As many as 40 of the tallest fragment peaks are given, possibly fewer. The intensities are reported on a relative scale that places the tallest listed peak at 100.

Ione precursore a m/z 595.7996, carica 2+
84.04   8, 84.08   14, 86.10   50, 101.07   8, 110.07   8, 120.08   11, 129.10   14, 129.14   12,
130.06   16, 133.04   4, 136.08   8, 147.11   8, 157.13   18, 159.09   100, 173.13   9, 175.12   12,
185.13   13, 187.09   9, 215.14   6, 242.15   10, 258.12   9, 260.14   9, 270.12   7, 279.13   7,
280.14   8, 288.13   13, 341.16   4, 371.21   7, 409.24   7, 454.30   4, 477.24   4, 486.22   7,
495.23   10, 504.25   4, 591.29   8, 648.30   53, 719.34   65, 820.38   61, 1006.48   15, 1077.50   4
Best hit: LAWTAGSNNTR, secure, 99%
Mods: none
Theoretical neutral mass: 1189.5840 Da
Mass error: +0.6 ppm
Ion assignments:
| m/z | ion |
|---|---|
| 159.09 | immonium W |
| 719.34 | y7 |
| 820.38 | y8 |
| 648.30 | y6 |
| 86.10 | immonium L/I |
| 157.13 | a2 |
| 1006.48 | y9 |
| 185.13 | b2 |
| 288.13 | internal-WT |
| 175.12 | y1 |
| 495.23 | y9-NH3++ |
| 260.14 | internal-WT-CO |
| 258.12 | internal-AW |
| 591.29 | y5 |
| 270.12 | internal-WT-H2O |
| 371.21 | b3 |
| 1077.50 | y10 |
| 504.25 | y4 |

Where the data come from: Origin (species): Homo sapiens. Sample details: material: cultured cells; medium: RPMI 1640 with 10% fetal calf serum. Fragmentation by HCD.